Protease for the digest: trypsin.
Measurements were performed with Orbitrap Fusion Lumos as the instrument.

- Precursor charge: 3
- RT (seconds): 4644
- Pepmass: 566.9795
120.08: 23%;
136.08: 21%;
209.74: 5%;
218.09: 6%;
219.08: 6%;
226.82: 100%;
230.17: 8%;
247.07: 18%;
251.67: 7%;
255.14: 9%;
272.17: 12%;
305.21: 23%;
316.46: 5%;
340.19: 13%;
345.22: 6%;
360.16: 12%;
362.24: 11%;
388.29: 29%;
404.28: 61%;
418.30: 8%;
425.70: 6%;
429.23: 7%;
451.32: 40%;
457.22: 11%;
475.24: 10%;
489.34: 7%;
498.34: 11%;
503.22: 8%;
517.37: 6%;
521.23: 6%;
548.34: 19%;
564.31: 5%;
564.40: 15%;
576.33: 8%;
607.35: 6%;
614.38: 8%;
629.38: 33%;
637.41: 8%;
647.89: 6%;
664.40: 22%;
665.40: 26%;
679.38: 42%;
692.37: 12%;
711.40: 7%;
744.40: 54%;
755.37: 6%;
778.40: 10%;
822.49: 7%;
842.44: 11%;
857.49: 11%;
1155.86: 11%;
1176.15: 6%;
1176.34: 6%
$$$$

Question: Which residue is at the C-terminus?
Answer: It is arginine (R).

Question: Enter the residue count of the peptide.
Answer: Its length is 11 residues.

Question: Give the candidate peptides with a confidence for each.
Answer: MDK(+304.21)YIDMLIPR, almost certain, 99%

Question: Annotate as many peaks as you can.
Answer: y6 (744.40), b3 (679.38), y5 (629.38), whole tag (305.21), Imm-Y (136.08), b2 (247.07), b3^2+ (340.19), y2 (272.17), internal-IDM (360.16), y4 (498.34), b4 (842.44), y7 (857.49), y2-NH3 (255.14), internal-DK(+304.21)Y (711.40), a2 (219.08)

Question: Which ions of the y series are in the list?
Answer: y2, y4, y5, y6 and y7.

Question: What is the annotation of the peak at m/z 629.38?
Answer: The peak at m/z 629.38 comes from y5, that is, the last 5 residues (MLIPR), charge 1+.

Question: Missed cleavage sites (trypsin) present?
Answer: 1, namely after K3.

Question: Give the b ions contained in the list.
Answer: b2, b3 and b4.